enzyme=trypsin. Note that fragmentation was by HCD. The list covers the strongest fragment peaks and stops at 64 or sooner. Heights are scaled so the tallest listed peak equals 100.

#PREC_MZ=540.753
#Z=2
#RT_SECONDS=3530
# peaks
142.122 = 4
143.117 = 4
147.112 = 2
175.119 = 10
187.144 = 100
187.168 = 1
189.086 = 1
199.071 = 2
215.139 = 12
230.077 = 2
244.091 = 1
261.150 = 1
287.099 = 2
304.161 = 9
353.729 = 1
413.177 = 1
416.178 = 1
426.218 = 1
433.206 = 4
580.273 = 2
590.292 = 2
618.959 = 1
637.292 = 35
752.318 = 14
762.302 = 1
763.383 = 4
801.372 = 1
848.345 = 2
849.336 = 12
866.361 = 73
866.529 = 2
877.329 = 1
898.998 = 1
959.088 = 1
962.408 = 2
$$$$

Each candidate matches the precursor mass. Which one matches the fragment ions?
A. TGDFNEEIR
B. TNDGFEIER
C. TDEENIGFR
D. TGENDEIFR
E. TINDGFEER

E - TINDGFEER. Matches among the b and y ions: 1 for A, 3 for B, 1 for C, 1 for D and 8 for E.

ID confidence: 0.99
Marked peaks: y1 at 175.119, a2 at 187.144, b2 at 215.139, internal ND at 230.077, internal NDG at 287.099, y2 at 304.161, y3-NH3 at 416.178, y3 at 433.206, y4 at 580.273, y5 at 637.292, y6 at 752.318, y7-H2O at 848.345, y7-NH3 at 849.336, y7 at 866.361